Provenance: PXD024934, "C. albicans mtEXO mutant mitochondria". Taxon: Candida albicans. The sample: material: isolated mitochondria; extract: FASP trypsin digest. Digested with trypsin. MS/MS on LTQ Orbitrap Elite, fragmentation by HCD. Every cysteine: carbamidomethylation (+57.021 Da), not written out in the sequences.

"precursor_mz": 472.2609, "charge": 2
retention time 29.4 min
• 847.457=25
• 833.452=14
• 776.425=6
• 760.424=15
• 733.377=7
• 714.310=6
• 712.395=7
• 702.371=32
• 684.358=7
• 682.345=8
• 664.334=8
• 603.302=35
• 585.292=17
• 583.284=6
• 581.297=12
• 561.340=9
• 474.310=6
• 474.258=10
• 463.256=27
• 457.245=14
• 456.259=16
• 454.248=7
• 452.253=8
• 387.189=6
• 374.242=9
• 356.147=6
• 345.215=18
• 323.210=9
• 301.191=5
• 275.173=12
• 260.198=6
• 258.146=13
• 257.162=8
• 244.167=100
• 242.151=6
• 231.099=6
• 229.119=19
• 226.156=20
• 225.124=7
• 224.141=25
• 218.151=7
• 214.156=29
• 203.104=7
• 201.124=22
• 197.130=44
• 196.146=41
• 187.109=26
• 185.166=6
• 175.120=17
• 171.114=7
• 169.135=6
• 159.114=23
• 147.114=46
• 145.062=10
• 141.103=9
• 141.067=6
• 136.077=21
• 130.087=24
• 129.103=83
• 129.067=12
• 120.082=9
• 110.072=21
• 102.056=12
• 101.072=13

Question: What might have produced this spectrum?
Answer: QLVEETPK [99%]

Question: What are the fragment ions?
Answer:
147.114	y1 +K
244.167	y2 +P
345.215	y3 +T
474.258	y4 +E
603.302	y5 +E
702.371	y6 +V
242.151	b2 +QL
129.103	y1-H2O
130.087	y1-NH3
226.156	y2-H2O
229.119	y4-NH3++
585.292	y5-H2O
684.358	y6-H2O
224.141	b2-H2O
225.124	b2-NH3
323.210	b3-H2O
452.253	b4-H2O
581.297	b5-H2O
682.345	b6-H2O
101.072	a1
214.156	a2
463.256	prec-H2O++
203.104	internal ET-CO
231.099	internal ET
102.056	imm E

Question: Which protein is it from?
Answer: Mitochondrial import inner membrane translocase subunit TIM54 (TIM54, P48990), residues 142 to 149.

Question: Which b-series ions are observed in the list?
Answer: b2.